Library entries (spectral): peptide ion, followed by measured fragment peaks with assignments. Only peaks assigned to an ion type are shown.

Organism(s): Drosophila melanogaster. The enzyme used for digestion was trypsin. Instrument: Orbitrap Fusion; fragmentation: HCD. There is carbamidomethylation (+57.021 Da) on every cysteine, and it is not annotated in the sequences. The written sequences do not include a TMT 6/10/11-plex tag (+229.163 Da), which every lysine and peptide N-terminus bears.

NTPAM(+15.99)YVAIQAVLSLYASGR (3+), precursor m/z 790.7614
```
peak 136.076 1.000 <imm. Y>
peak 390.209 0.253 <y(4)>
peak 445.262 0.339 <b(2)>
peak 553.276 0.212 <y(5)>
peak 613.351 0.337 <b(4)>
peak 753.387 0.596 <y(7)>
peak 760.385 0.835 <b(5)>
peak 866.474 0.301 <y(8)>
peak 923.450 0.331 <b(6)>
peak 965.539 0.455 <y(9)>
peak 1022.515 0.231 <b(7)>
peak 1036.586 0.262 <y(10)>
peak 1093.556 0.218 <b(8)>
```
How sure: secure

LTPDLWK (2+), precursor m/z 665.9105
```
peak 159.091 0.037 <imm. W>
peak 185.092 0.012 <PD-CO internal>
peak 213.087 0.072 <PD internal>
peak 230.170 1.000 <whole tag>
peak 314.134 0.054 <TPD internal>
peak 315.258 0.293 <a(1)>
peak 326.171 0.093 <PDL internal>
peak 343.253 0.470 <b(1)>
peak 359.250 0.013 <y(1)-NH3>
peak 376.275 0.357 <y(1)>
peak 416.306 0.114 <a(2)>
peak 426.291 0.030 <b(2)-H2O>
peak 427.218 0.022 <TPDL internal>
peak 444.262 0.017 <y(5)++>
peak 444.301 0.313 <b(2)>
peak 512.250 0.022 <PDLW internal>
peak 562.354 0.335 <y(2)>
peak 638.373 0.016 <b(4)-H2O>
peak 656.381 0.391 <b(4)>
peak 656.905 0.043 <p-H2O++>
peak 657.428 0.013 <y(3)-H2O>
peak 675.438 0.364 <y(3)>
peak 741.470 0.034 <a(5)>
peak 769.465 0.105 <b(5)>
peak 773.437 0.020 <y(4)-NH3>
peak 790.466 0.073 <y(4)>
peak 887.518 0.530 <y(5)>
peak 927.549 0.039 <a(6)>
peak 955.541 0.058 <b(6)>
peak 988.565 0.192 <y(6)>
```
How sure: secure